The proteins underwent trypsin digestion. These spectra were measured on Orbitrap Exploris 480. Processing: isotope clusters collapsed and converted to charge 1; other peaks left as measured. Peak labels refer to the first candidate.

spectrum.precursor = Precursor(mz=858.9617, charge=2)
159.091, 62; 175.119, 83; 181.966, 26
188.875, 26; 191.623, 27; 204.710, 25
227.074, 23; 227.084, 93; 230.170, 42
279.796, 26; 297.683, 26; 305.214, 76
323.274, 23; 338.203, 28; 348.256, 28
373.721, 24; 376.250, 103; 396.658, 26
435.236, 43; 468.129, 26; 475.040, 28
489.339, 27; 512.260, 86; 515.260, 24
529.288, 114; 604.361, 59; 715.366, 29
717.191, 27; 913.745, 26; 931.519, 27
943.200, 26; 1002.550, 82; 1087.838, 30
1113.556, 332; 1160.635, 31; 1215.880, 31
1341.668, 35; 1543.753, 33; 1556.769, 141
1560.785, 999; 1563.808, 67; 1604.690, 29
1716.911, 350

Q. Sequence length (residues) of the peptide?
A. The peptide has 13 residues.

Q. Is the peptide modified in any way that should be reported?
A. Yes, a TMTpro tag on the N-terminus.

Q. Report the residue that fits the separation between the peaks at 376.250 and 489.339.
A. It works out to 113.089, which fits leucine or isoleucine (L/I) (residue mass 113.084).

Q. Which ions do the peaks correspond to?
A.
y1 +R: 175.119
y4 +PAW: 529.288
y5 +W: 715.366
y10: 1113.556
y12 +ID: 1341.668
b1 +[TMTpro]-A: 376.250
b2 +I: 489.339
b3 +D: 604.361
b7: 931.519
b8 +A: 1002.550
y4-NH3: 512.260
a1: 348.256
parent: 1716.911
Imm-W: 159.091
intact tag: 305.214

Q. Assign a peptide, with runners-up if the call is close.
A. [TMTpro]-AIDAANAAWPAWR
Probability: 99%

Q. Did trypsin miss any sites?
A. No missed sites.

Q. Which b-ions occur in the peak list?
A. b1, b2, b3, b7 and b8.

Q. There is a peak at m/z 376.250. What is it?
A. m/z 376.250, ion b1, the first residue (A), charge 1+.